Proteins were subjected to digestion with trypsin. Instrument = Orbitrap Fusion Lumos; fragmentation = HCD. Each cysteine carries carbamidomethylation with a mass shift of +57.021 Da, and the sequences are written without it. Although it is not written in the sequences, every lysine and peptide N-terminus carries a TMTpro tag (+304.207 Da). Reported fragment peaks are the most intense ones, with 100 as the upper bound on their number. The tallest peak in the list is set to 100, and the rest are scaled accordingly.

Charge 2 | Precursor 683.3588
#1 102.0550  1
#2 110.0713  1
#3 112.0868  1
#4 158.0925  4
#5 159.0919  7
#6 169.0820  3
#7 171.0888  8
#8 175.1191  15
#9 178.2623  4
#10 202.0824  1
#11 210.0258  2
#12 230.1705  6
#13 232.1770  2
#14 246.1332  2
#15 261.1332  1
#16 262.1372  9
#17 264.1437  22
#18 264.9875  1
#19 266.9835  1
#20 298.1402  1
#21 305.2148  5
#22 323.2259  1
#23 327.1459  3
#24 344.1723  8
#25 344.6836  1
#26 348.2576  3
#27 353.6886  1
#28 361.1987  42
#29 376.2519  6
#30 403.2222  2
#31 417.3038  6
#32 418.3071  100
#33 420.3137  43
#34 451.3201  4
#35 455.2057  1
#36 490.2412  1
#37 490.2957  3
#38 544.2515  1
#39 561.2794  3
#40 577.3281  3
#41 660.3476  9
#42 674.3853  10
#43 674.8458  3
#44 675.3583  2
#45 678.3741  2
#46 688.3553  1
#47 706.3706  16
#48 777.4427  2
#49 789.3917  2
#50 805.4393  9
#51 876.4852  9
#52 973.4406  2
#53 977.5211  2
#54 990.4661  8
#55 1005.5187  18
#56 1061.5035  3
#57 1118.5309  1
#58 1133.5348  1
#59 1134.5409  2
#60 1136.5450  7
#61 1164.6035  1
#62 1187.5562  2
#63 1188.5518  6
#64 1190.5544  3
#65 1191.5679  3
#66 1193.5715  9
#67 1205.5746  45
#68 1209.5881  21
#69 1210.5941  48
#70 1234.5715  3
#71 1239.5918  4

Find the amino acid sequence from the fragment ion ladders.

Given a precursor m/z of 683.3588 and a charge of 2+, the neutral mass equals 1364.703 Da.

y series read C-terminus first; origin at water plus a proton (19.018):
y1 175.1191: +156.1013 = R
y2 361.1987: +186.0796 = W
y3 490.2412: +129.0425 = a gap consistent with E
y4 561.2794: +71.0382 = A
y5 660.3476: +99.0682 = V
y6 789.3917: +129.0441 = E
y8 990.4661: +201.0744 = a mass that would fit N + S
End of the y ladder to MH+: 375.24 = A with the terminal +304.21

The b ions, taken from the N-terminus, build up from a proton (1.007):
b1 376.2519: +375.2446 = A with the terminal +304.21
b2 490.2957: +114.0438 = N
b3 577.3281: +87.0324 = S
b4 706.3706: +129.0425 = E
b5 805.4393: +99.0687 = V
b7 1005.5187: +200.0794 = a mass that would fit A + E
From the end of the b ladder to the whole peptide (MH+, less water): 342.18 = a mass that would fit R + W

Putting the steps together: ANSEVA(129.0425 Da)WR. This is not a full sequence.

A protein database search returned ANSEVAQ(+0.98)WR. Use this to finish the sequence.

129.0425 = Q(+0.98) (calculated 129.043)
The peptide's calculated mass is 1364.701 Da.

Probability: 0.99
Ion assignments:
immonium E: 102.0550
immonium R-NH3: 112.0868
y1-NH3: 158.0925
immonium W: 159.0919
y1: 175.1191
tag ion: 305.2148
y2-NH3: 344.1723
a1: 348.2576
y2: 361.1987
b1: 376.2519
y3: 490.2412
b2: 490.2957
y4-NH3: 544.2515
y4: 561.2794
b3: 577.3281
y5: 660.3476
parent-NH3++: 674.8458
a4: 678.3741
b4-H2O: 688.3553
b4: 706.3706
a5: 777.4427
y6: 789.3917
b5: 805.4393
y8-NH3: 973.4406
a7: 977.5211
y8: 990.4661
b7: 1005.5187